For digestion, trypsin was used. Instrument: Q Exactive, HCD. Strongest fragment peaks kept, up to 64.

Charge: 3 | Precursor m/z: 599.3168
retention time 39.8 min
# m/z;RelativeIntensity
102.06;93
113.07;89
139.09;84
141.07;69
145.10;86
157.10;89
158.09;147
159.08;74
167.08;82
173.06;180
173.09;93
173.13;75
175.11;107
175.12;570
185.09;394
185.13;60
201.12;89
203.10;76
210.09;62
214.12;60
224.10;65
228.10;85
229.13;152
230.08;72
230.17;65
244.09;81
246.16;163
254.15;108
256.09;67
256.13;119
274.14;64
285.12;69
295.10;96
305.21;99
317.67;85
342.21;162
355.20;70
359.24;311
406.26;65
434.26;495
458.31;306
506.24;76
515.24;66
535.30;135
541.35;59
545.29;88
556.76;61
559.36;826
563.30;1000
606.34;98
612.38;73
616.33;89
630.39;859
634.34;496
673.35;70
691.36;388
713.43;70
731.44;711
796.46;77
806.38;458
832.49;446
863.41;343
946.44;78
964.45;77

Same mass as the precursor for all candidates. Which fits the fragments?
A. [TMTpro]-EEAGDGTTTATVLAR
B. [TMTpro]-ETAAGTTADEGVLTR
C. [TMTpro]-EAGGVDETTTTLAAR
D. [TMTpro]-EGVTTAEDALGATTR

A, [TMTpro]-EEAGDGTTTATVLAR.

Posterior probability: 0.99
Identified fragments:
102.06: imm E
141.07: internal GT-H2O
145.10: internal TA-CO
158.09: y1-NH3
159.08: internal GT
173.06: internal GD
173.09: internal TA
173.13: internal TV-CO
175.11: internal TT-CO
175.12: y1
185.09: internal TT-H2O
185.13: internal LA
201.12: internal TV
203.10: internal TT
229.13: y2-NH3
230.08: internal GDG
244.09: internal AGD
246.16: y2
256.13: internal TTA-H2O
274.14: internal TTA
305.21: cleaved tag
342.21: y3-NH3
359.24: y3
406.26: a1
434.26: b1
458.31: y4
535.30: a2
541.35: y5-H2O
545.29: b2-H2O
559.36: y5
563.30: b2
606.34: a3
612.38: y6-H2O
616.33: b3-H2O
630.39: y6
634.34: b3
673.35: b4-H2O
691.36: b4
713.43: y7-H2O
731.44: y7
806.38: b5
832.49: y8
863.41: b6
946.44: b7-H2O
964.45: b7